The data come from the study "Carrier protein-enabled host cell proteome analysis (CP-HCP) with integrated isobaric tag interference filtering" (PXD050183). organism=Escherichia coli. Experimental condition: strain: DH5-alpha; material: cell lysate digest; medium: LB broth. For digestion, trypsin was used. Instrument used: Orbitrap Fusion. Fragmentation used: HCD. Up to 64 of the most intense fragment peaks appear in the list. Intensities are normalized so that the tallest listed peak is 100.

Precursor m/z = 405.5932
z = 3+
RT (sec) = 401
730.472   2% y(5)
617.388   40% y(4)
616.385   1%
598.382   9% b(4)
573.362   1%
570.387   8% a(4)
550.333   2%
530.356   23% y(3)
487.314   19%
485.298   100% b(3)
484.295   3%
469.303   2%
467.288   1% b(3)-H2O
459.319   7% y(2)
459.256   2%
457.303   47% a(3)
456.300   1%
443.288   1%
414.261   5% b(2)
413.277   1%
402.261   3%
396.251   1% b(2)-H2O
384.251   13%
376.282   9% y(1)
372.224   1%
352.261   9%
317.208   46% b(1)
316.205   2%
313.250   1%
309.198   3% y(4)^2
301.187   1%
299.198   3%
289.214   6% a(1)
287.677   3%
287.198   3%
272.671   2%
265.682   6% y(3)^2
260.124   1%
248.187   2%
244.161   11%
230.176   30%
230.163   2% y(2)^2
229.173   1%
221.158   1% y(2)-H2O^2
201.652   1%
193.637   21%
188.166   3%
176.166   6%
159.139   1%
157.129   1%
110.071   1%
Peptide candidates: {"(+229.16)-SPAISAT(-18.01)K(+229.16)": "very likely"}
Modified residues: a TMT 6/10/11-plex tag on the N-terminus, dehydration on T7 and a TMT 6/10/11-plex tag on K8
Matched intensity: 67%
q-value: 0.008
Protein's organism: Escherichia coli
Neutral mass: 1213.758 Da